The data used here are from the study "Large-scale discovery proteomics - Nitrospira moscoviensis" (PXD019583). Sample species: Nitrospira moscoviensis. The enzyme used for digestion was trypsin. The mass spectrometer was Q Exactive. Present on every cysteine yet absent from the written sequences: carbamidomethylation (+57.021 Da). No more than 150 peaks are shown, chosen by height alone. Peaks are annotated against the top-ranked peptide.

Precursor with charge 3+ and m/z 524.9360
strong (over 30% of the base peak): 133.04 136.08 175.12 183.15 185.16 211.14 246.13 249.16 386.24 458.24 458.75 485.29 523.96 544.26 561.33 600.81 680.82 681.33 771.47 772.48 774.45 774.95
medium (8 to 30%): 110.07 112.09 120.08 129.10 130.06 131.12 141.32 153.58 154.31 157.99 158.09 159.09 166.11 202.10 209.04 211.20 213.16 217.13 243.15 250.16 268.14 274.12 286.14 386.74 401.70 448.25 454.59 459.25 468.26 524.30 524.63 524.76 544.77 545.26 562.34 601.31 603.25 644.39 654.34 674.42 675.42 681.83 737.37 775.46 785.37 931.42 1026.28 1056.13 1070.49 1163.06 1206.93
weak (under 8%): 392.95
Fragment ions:
y(1)	175.12
y(4)	485.29
y(4) 2+	243.15
y(7) 2+	401.70
y(8) 2+	458.24
y(10) 2+	544.26
y(11) 2+	600.81
y(12) 2+	680.82
y(13) 2+	737.37
b(2)	213.16
y(1)-NH3	158.09
y(7)-NH3	785.37
b(4)-H2O	468.26
b(10)-H2O	1070.49
a(2)	185.16
internal IGD	286.14
imm R-NH3	112.09
imm C(cam)	133.04
y(8) 2+ 13C	458.75
y(8) 2+ 13C2	459.25
y(11) 2+ 13C	601.31
y(12) 2+ 13C	681.33
y(12) 2+ 13C2	681.83
Putative peptide: VLCIGDIMGEPGRR
Confidence: 99%
Chemical formula: C65H113N21O20S2
Theoretical neutral mass: 1571.7912 Da
Precursor mass error: -3.2 ppm
Explained intensity: 38%
Bonds covered: 8 of 13
Protein: Metallophosphoesterase (NITMOv2_4169, A0A0K2GI66)
Position in protein: 3-16
Observed mass: 1571.786 Da
Residues whose order the peaks leave open: G5-D6, M8-E10, P11-R13
Apparently also in the isolation window: YIPLLSSVR (2+), giving y(4) 448.25, y(5) 561.33, y(6) 674.42, y(7) 771.47